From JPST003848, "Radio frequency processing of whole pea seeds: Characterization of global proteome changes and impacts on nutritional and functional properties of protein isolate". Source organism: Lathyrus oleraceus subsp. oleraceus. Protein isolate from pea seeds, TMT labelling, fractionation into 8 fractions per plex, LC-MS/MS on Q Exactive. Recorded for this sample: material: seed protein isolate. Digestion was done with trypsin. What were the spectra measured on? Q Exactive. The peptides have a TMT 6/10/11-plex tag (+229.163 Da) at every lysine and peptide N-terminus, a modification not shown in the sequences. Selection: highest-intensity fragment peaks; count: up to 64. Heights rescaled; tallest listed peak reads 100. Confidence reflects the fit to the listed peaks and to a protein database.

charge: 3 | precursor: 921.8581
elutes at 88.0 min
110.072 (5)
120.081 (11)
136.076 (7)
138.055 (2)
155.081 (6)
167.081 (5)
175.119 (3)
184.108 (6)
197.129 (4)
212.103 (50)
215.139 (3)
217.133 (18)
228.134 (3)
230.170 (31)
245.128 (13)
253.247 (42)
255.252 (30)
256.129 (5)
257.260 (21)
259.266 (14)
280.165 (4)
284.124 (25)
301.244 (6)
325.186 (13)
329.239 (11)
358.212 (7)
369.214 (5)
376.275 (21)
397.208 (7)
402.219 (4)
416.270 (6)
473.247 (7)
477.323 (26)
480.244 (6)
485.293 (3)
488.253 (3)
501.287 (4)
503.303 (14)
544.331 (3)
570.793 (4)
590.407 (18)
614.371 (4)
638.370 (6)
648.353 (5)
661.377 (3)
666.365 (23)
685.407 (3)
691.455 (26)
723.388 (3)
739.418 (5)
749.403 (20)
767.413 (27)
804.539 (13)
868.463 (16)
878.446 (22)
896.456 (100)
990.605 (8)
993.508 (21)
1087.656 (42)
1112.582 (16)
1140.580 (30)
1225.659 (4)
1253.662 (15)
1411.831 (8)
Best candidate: VSSYTEPFLVPNLPGEITLTK
P(correct): 99%
Elemental formula: C123[13C]8H209N25[15N]2O37
Calculated monoisotopic mass: 2762.5512 Da
Precursor mass error: +0.5 ppm
Backbone bonds with an ion: 17 of 20
Protein match: Glycosyltransferase (KIW84_073258, A0A9D4ZWD0)
Observed mass: 2762.552 Da
Order not fixed by the main ion series: P11-L13, G15-E16
What each peak is:
- y1, 376.275
- y2, 477.323
- y3, 590.407
- y4, 691.455
- y5, 804.539
- y7, 990.605
- y8, 1087.656
- y8++, 544.331
- y11, 1411.831
- b1, 329.239
- b2, 416.270
- b3, 503.303
- b4, 666.365
- b5, 767.413
- b6, 896.456
- b7, 993.508
- b8, 1140.580
- b9, 1253.662
- b3-H2O, 485.293
- b4-H2O, 648.353
- b5-H2O, 749.403
- b6-H2O, 878.446
- a1, 301.244
- a4, 638.370
- a5, 739.418
- a6, 868.463
- a8, 1112.582
- a9, 1225.659
- int(PG), 155.081
- int(PN-CO), 184.108
- int(VP), 197.129
- int(PN), 212.103
- int(IT), 215.139
- int(PF-CO), 217.133
- int(NL), 228.134
- int(PF), 245.128
- int(PGE), 284.124
- int(PNL), 325.186
- int(PFL), 358.212
- int(LPGE), 397.208
- imm. F, 120.081
- imm. Y, 136.076
- intact tag, 230.170